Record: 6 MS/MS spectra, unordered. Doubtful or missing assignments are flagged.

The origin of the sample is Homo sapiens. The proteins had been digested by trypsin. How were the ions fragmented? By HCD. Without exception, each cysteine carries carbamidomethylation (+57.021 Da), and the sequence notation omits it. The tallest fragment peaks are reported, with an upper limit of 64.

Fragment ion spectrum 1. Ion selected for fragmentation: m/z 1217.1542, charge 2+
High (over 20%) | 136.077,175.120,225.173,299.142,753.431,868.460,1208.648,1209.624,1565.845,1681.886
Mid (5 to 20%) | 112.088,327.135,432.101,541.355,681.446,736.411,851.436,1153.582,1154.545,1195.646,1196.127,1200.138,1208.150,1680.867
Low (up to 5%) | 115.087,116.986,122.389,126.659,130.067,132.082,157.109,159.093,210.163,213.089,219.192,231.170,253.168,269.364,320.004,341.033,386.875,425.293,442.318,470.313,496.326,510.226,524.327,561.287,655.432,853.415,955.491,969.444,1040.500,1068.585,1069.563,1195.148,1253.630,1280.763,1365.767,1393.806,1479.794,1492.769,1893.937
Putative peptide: RLSLAPDDSLLVLAGTSYAWER
Conf.: near certain
Molecular formula: C109H173N29O34 | Precursor mass error: +9.8 ppm | Taxon: Homo sapiens | Order not fixed by the main ion series: R1-L4, P6-D7, L11-V12, G15-Y18, A19-E21
Fragment matches: 175.120 y_1, 561.287 y_4, 969.444 y_8, 1040.500 y_9, 1153.582 y_10, 1565.845 y_14, 1680.867 y_15, 470.313 b_4, 541.355 b_5, 753.431 b_7, 868.460 b_8, 955.491 b_9, 1068.585 b_10, 1393.806 b_13, 157.109 y_1-H2O, 253.168 b_2-NH3, 524.327 b_5-NH3, 736.411 b_7-NH3, 851.436 b_8-NH3, 442.318 a_4, 1208.150 parent-H2O²⁺, 1208.648 parent-NH3²⁺, 213.089 internal-PD, 112.088 imm R-NH3, 136.077 imm Y, 159.093 imm W

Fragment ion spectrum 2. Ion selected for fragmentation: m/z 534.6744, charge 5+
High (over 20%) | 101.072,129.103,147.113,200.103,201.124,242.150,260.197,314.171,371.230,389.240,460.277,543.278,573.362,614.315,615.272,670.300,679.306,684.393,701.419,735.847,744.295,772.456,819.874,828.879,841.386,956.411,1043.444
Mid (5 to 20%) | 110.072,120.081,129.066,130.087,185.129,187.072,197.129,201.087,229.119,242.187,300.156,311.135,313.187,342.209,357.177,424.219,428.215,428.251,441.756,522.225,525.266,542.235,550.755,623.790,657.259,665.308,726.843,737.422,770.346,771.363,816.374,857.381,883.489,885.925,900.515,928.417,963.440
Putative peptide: KLEGDASDFHEQIADLQAQIAELK
Conf.: near certain
Molecular formula: C116H185N31O41 | Precursor mass error: +0.4 ppm | Taxon: Homo sapiens | Order not fixed by the main ion series: K1-L2, S7-D8
Fragment matches: 147.113 y_1, 260.197 y_2, 389.240 y_3, 460.277 y_4, 573.362 y_5, 701.419 y_6, 772.456 y_7, 900.515 y_8, 242.187 b_2, 371.230 b_3, 428.251 b_4, 543.278 b_5, 614.315 b_6, 816.374 b_8, 963.440 b_9, 550.755 b_10²⁺, 615.272 b_11²⁺, 679.306 b_12²⁺, 735.847 b_13²⁺, 771.363 b_14²⁺, 828.879 b_15²⁺, 129.103 y_1-H2O, 130.087 y_1-NH3, 684.393 y_6-NH3, 342.209 y_6-H2O²⁺, 883.489 y_8-NH3, 441.756 y_8-H2O²⁺, 525.266 b_5-H2O, 670.300 b_12-H2O²⁺, 726.843 b_13-H2O²⁺, 819.874 b_15-H2O²⁺, 185.129 internal-IA, 187.072 internal-EG, 200.103 internal-QA, 201.087 internal-AE, 201.124 internal-DL-CO, 229.119 internal-DL, 242.150 internal-QI, 300.156 internal-LEG, 313.187 internal-QIA, 314.171 internal-IAE, 357.177 internal-DLQ, 428.215 internal-QIAD, 542.235 internal-FHEQ, 101.072 imm Q, 110.072 imm H, 120.081 imm F

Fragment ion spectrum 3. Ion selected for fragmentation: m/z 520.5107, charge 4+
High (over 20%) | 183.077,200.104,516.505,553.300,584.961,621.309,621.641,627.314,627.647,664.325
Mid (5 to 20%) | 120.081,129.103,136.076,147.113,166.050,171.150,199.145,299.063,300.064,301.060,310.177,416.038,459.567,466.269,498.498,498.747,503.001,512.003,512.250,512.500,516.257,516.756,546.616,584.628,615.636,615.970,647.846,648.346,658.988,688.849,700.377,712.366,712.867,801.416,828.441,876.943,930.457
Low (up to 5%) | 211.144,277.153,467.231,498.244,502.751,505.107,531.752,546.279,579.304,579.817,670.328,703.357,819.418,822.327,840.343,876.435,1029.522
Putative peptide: AQQNN(deam)VEHKVETFSGVYK
Conf.: likely
Other candidates: AQQN(deam)NVEHKVETFSGVYK (long shot)
These differ only in where the modification sits.
Taxon: Homo sapiens
Fragment matches for the leading candidate: 147.113 y_1, 310.177 y_2, 466.269 y_4, 553.300 y_5, 277.153 y_5²⁺, 700.377 y_6, 801.416 y_7, 930.457 y_8, 1029.522 y_9, 647.846 y_11²⁺, 712.366 y_12²⁺, 819.418 y_14²⁺, 546.616 y_14³⁺, 876.435 y_15²⁺, 584.628 y_15³⁺, 627.314 y_16³⁺, 502.751 y_17⁴⁺, 200.104 b_2, 129.103 y_1-H2O, 703.357 y_12-H2O²⁺, 183.077 b_2-NH3, 516.257 parent-NH3⁴⁺, 120.081 imm F, 136.076 imm Y, 503.001 y_17⁴⁺ 13C, 584.961 y_15³⁺ 13C, 648.346 y_11²⁺ 13C, 712.867 y_12²⁺ 13C, 876.943 y_15²⁺ 13C

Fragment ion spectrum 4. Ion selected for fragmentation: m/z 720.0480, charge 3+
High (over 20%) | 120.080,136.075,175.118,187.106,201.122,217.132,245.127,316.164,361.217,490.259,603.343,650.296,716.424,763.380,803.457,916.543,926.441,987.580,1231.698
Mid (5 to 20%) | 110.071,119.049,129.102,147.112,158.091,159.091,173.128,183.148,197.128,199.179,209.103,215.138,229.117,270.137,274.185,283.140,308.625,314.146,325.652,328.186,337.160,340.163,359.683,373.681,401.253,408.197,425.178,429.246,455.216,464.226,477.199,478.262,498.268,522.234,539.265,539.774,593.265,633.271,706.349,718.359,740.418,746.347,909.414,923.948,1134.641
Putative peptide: AHQANQLYPFAISLIESVR at M+1
Conf.: very likely
Molecular formula: C98H153N27O28 | Taxon: Homo sapiens | Order not fixed by the main ion series: A1-H2
Fragment matches: 175.118 y_1, 274.185 y_2, 361.217 y_3, 490.259 y_4, 603.343 y_5, 716.424 y_6, 803.457 y_7, 916.543 y_8, 987.580 y_9, 1134.641 y_10, 1231.698 y_11, 209.103 b_2, 337.160 b_3, 408.197 b_4, 522.234 b_5, 650.296 b_6, 325.652 b_6²⁺, 763.380 b_7, 926.441 b_8, 158.091 y_1-NH3, 633.271 b_6-NH3, 746.347 b_7-NH3, 373.681 b_7-NH3²⁺, 909.414 b_8-NH3, 455.216 b_8-NH3²⁺, 173.128 internal-IS-CO, 187.106 internal-SV, 201.122 internal-IS, 217.132 internal-PF-CO, 245.127 internal-PF, 314.146 internal-QAN, 316.164 internal-PFA, 429.246 internal-PFAI, 110.071 imm H, 120.080 imm F, 136.075 imm Y

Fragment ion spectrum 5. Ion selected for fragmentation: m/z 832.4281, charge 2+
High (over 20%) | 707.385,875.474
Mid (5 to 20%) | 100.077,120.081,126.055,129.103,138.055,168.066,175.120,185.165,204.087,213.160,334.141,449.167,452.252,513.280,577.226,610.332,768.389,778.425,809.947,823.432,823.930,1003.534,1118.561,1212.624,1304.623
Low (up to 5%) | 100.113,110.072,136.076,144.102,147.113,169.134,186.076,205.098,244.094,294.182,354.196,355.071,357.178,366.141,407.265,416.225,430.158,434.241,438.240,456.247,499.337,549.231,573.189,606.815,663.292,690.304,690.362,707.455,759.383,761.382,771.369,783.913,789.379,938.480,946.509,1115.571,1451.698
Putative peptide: LVFGEDGAPAPPPPGSR
Conf.: near certain
Molecular formula: C75H114N20O23 | Precursor mass error: +3.0 ppm | Taxon: Homo sapiens | Order not fixed by the main ion series: L1-V2, G4-E5, P14-S16
Fragment matches: 175.120 y_1, 416.225 y_4, 513.280 y_5, 610.332 y_6, 707.385 y_7, 778.425 y_8, 875.474 y_9, 438.240 y_9²⁺, 946.509 y_10, 1003.534 y_11, 1118.561 y_12, 1304.623 y_14, 1451.698 y_15, 213.160 b_2, 789.379 b_8, 690.362 y_7-NH3, 771.369 b_8-H2O, 185.165 a_2, 761.382 a_8, 205.098 internal-FG, 244.094 internal-DGA, 334.141 internal-FGE, 449.167 internal-FGED, 120.081 imm F

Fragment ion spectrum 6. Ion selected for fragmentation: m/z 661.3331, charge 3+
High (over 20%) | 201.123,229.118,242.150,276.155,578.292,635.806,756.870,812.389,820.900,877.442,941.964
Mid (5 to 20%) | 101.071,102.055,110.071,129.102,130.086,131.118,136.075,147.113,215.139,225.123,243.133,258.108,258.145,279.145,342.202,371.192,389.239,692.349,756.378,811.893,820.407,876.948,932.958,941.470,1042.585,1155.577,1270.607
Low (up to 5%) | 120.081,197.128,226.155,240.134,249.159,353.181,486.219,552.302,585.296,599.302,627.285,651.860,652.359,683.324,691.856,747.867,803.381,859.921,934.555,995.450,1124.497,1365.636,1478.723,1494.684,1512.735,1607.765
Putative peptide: VELQELN(deam)DRFANYIEK
Conf.: near certain
Molecular formula: C88H136N22O30 | Precursor mass error: -0.9 ppm | Taxon: Homo sapiens | Order not fixed by the main ion series: D8-N12
Fragment matches: 147.113 y_1, 276.155 y_2, 389.239 y_3, 552.302 y_4, 1155.577 y_9, 578.292 y_9²⁺, 1270.607 y_10, 635.806 y_10²⁺, 692.349 y_11²⁺, 1512.735 y_12, 756.870 y_12²⁺, 820.900 y_13²⁺, 877.442 y_14²⁺, 585.296 y_14³⁺, 941.964 y_15²⁺, 229.118 b_2, 342.202 b_3, 599.302 b_5, 129.102 y_1-H2O, 130.086 y_1-NH3, 258.145 y_2-H2O, 747.867 y_12-H2O²⁺, 811.893 y_13-H2O²⁺, 812.389 y_13-NH3²⁺, 932.958 y_15-H2O²⁺, 201.123 a_2, 215.139 internal-EL-CO, 225.123 internal-EL-H2O, 242.150 internal-LQ, 243.133 internal-EL, 258.108 internal-QE, 353.181 internal-ELQ-H2O, 371.192 internal-ELQ, 486.219 internal-QELN(deam), 101.071 imm Q, 102.055 imm E, 120.081 imm F, 136.075 imm Y